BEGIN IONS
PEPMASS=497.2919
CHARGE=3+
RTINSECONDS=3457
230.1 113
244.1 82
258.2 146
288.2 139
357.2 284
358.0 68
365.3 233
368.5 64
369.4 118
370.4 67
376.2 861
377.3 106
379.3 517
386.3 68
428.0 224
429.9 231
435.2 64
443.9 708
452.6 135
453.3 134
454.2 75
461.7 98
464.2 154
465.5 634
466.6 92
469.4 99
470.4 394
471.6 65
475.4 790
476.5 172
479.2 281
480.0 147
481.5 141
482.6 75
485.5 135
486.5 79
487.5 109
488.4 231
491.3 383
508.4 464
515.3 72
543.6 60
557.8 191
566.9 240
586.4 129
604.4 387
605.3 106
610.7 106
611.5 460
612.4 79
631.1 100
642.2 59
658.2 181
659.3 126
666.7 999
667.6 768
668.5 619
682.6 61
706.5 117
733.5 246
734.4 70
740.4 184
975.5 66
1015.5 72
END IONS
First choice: (tmt)-RQ(deam)LEEEVK(tmt)
How sure: 99%
Also possible: nothing close
Calculated monoisotopic mass: 1488.8554 Da
Explained intensity: 41%
Cleavages seen: 6 of 7
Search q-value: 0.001
Measured neutral mass: 1488.854 Da
Explained peaks: 376.2 [y1+], 475.4 [y2+], 443.9 [b5++], 379.3 [b4++], 508.4 [b6++], 604.4 [y3+], 491.3 [parent-H2O+++], 733.5 [y4+], 488.4 [y6++], 557.8 [b7++], 476.5 [y2+ 13C], 258.2 [b2++], 586.4 [y3-H2O+], 487.5 [a2+], 377.3 [y1+ 13C], 605.3 [y3+ 13C], 515.3 [b2+], 1015.5 [b6+], 734.4 [y4+ 13C], 386.3 [b1+], 975.5 [y6+]

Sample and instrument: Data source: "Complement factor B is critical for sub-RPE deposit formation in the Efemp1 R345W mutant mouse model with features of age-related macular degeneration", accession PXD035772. The sample material stems from Mus musculus. Protease: trypsin. Instrument: Orbitrap Fusion Lumos (fragmentation by CID). Expect fragment mass errors of up to 0.5 m/z.